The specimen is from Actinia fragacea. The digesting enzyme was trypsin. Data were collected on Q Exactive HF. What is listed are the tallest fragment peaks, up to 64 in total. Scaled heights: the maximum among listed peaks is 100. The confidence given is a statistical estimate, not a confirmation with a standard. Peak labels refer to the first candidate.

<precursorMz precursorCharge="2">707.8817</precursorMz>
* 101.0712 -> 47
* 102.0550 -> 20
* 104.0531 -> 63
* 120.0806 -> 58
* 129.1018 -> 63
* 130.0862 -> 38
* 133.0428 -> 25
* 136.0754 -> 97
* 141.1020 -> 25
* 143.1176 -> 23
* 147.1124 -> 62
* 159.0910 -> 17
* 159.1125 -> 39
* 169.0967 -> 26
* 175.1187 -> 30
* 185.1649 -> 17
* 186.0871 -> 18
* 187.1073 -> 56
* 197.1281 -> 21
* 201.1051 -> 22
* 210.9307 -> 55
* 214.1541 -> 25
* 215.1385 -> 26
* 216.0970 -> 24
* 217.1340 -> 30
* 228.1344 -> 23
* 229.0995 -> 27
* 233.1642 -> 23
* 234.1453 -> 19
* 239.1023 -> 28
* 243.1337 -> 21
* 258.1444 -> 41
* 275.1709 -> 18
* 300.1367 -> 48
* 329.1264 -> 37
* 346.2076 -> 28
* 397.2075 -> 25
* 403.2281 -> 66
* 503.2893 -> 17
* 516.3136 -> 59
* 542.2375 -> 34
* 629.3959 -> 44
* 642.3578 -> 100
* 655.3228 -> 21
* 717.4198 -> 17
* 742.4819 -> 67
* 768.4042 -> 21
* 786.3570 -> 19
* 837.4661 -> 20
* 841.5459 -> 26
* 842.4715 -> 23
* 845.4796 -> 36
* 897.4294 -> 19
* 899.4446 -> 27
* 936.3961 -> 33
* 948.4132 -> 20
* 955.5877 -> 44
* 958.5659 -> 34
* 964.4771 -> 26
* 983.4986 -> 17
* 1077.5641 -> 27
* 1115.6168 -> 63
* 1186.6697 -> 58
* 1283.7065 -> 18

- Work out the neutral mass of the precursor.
  Take the m/z, subtract 1.00728, multiply what remains by 2, and you get 1413.749 Da.

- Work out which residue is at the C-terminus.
  Lysine, symbol K.

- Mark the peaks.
  imm(Q)	101.07
imm(M)	104.05
y1-H2O+	129.10
y1-NH3+	130.09
imm(C(cam))	133.04
internal-PA-CO	141.10
y1+	147.11
internal-PA	169.10
a2+	201.11
b2+	229.10
y2-NH3+	258.14
y2+	275.17
b3+	300.14
internal-PAC(cam)	329.13
y3+	346.21
y4+	403.23
y5+	516.31
internal-PAC(cam)NV	542.24
y6+	629.40
y12++	642.36
internal-PAC(cam)NVL	655.32
y7+	742.48
b7+	786.36
y8+	841.55
b8+	899.44
y9+	955.59
y10+	1115.62
y11+	1186.67
y12+	1283.71

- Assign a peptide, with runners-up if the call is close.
  #1 MPAC(cam)NVLILGAQK: confident, 99%
Probable co-eluting peptide: LESQIQTLTNLR [z=2] - y1+ 175.12, b2+ 243.13, y4+ 503.29, y6+ 717.42, y7+ 845.48, y8+ 958.57